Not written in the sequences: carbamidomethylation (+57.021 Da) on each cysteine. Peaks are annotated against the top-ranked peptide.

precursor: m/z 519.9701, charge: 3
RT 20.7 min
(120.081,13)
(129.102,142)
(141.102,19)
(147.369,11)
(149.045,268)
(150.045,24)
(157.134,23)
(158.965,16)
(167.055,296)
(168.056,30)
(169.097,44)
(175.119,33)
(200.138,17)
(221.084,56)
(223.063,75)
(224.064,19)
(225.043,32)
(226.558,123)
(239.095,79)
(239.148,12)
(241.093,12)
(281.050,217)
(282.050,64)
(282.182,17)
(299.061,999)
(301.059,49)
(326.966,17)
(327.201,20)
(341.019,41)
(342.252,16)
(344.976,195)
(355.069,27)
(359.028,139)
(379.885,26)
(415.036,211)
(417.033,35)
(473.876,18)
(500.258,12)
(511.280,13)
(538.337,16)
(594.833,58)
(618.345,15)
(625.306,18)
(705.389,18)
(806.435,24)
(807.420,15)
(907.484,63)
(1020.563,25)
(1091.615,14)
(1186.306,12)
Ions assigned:
m/z 120.081: b3-H2O++
m/z 175.119: y1
m/z 200.138: b2
m/z 239.148: b3-H2O
m/z 538.337: b6
m/z 594.833: y11++
m/z 618.345: y5
m/z 705.389: y6
m/z 806.435: y7
m/z 907.484: y8
m/z 1020.563: y9
m/z 1091.615: y10
Peptide call: AKGIPAITTSSKVER - very likely
Modifications: none
Formula: C67H120N20O22
Bonds covered: 9 of 14
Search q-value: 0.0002
Source protein: NADP-dependent oxidoreductase domain-containing protein (FOMPIDRAFT_1024563, S8DZX5)
Location: 234-248

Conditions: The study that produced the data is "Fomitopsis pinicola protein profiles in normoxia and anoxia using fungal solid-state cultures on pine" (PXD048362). The sample was sourced from Fomitopsis pinicola. Peptides were produced with trypsin as the protease. The mass spectrometer used for acquisition was Orbitrap Exploris 480.